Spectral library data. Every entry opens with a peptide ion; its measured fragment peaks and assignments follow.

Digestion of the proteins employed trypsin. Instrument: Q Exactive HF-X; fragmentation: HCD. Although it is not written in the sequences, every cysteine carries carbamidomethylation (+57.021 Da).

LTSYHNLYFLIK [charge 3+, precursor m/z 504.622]
110.0731  63 Imm-H
120.0826  84 Imm-F
125.1091  16
129.1041  46 y1-H2O
130.0882  48 y1-NH3
136.0776  59 Imm-Y
142.1247  60
147.1149  100 y1
152.1093  31
166.0885  50
169.1358  20
187.1468  86 y3(2+)
199.1830  20
215.1421  37 b2
223.1107  29
260.2002  55 y2
370.1538  14 internal-SYH-H2O
373.2862  20 y3
388.1654  20 internal-SYH
424.2291  13 internal-LYF
520.3568  23 y4
524.3101  96 y8(2+)
605.8428  24 y9(2+)
623.3231  26
649.3584  48 y10(2+)
655.2554  14
673.2636  15
683.4226  28 y5
699.8840  72 y11(2+)
716.3383  15
736.4103  24
744.3055  56
796.5077  20 y6
879.4163  13
910.5507  50 y7
925.4365  15
1026.4823  22
1038.5179  13
1047.6161  22 y8
1139.5693  21 b9
Certainty: 99%

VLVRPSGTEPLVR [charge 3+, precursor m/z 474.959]
102.0568  22 Imm-E
104.0547  11
110.0733  7
129.1043  13
136.0777  100
147.1149  12
175.1216  23 y1
183.1157  12
185.1676  42 a2
199.1836  18
211.1108  9
213.1630  12 b2
235.1474  53
239.1538  8
242.6692  15 y4(2+)
247.1113  7
263.1428  25
265.1216  6
276.1597  10
308.6844  39
387.2776  7 y3
484.3311  55 y4
518.2893  9
543.3214  22
556.3265  9 y10(2+)
589.3278  25
596.8517  7 y11-H2O(2+)
605.8574  92 y11(2+)
653.3975  6 y12-H2O(2+)
658.3830  7
662.4007  55 y12(2+)
686.4339  7
688.3978  55
722.3845  19
727.3798  7
806.2881  13
810.4965  7 b8
835.4745  8
851.4643  17
955.5349  11 y9
Certainty: 99%

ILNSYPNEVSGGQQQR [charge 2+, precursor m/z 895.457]
136.0756  6 Imm-Y
175.1212  5 y1
199.1835  9 a2
202.0854  5 internal-NS
227.1787  12 b2
228.1377  3 internal-LN
297.1609  4 internal-LNS-H2O
315.1711  4 internal-LNS
341.1526  4 internal-PNE
341.2229  9 b3
345.2219  4
346.1811  6
347.1394  5 internal-NSY-H2O
365.1512  7 internal-NSY
410.2459  10 b4-H2O
428.2563  7 b4
431.2420  3 y3
459.2664  8
460.2215  7
461.2142  4
478.2347  7 internal-LNSY
520.2950  12
521.2980  20
545.3156  6
546.3040  6
563.3271  9 a5
573.3135  7 b5-H2O
591.3212  5 b5
600.3008  13 y11(2+)
673.3473  7 y6
681.8338  4 y12(2+)
760.3806  21 y7
859.4467  10 y8
877.4108  7
988.4900  4 y9
1102.5389  4 y10
1182.5729  5 y11-NH3
1199.5925  100 y11
1362.6594  6 y12
1449.6953  4 y13
Certainty: 99%

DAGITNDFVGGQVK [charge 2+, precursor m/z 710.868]
129.1044  14 y1-H2O
130.0884  6 y1-NH3
136.0778  20
143.1201  23 internal-GI-CO
147.1150  14 y1
159.0789  17 a2
171.1155  5 internal-GI
173.1311  9
187.0742  31 b2
199.0746  5
201.1263  6
227.1058  6
244.0964  100 b3
244.1693  12
246.1850  8 y2
249.1639  5
272.1643  6 internal-GIT
329.1870  33 a4
331.1295  6 internal-TND
356.2304  5
357.1812  15 b4
431.2699  9 y4
434.2320  8
458.2318  8 b5
488.2896  49 y5
512.2177  5
533.3027  7
587.3602  23 y6
696.3657  12
734.4302  23 y7
793.3632  5
809.4524  10
849.4597  20 y8
907.5798  5
908.5579  7
963.5029  31 y9
1047.5276  8 y10-NH3
1064.5525  92 y10
1094.5880  5
1234.6589  5 y12
Certainty: 99%

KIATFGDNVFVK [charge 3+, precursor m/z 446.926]
110.0733  5
120.0827  77 Imm-F
129.1043  18 y1-H2O
130.0884  12 y1-NH3
133.0451  5
136.0777  43
147.1149  21 y1
173.1309  7
175.1217  6
181.0999  9
185.1314  4
217.1384  4
219.1526  4
233.1683  8
246.1846  9 y2
249.1633  9
277.1585  5
294.1852  10
368.2784  15
383.2215  4
393.2552  13 y3
396.2661  10 b4-H2O
410.3009  49
414.2772  12 b4
428.3118  100
437.1898  4
492.3266  4 y4
570.3378  8
606.3677  6 y5
615.3912  9
632.3075  7
692.3827  6
698.3865  4
704.3665  4 y6-NH3
721.4009  4 y6
730.3694  11
761.3926  4 y7-NH3
778.4222  10 y7
779.4143  4
847.4438  4 b8
Certainty: 99%

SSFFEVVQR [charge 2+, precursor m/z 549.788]
104.0546  33
120.0827  58 Imm-F
129.1045  4
130.0704  21
143.1199  5
147.0787  5 a2
147.1150  6
157.1360  6
158.0658  5
175.0748  4 b2
175.0924  67
175.1188  8 y1
185.1310  6
199.1834  26
203.0877  100
227.1785  7
248.1647  6
267.1520  10
271.1509  4
300.9413  12
304.1341  13 b3-H2O
308.1101  7
316.1734  45
322.1445  5 b3
345.1807  6
362.2091  18
402.2520  10 y3
501.3234  15 y4
505.2115  6
522.2421  28
630.3657  29 y5
652.2881  4
669.3114  90
671.3088  6
777.4360  27 y6
782.3977  49
895.4833  34
897.4764  5
924.5067  9 y7
966.5203  17
Certainty: 99%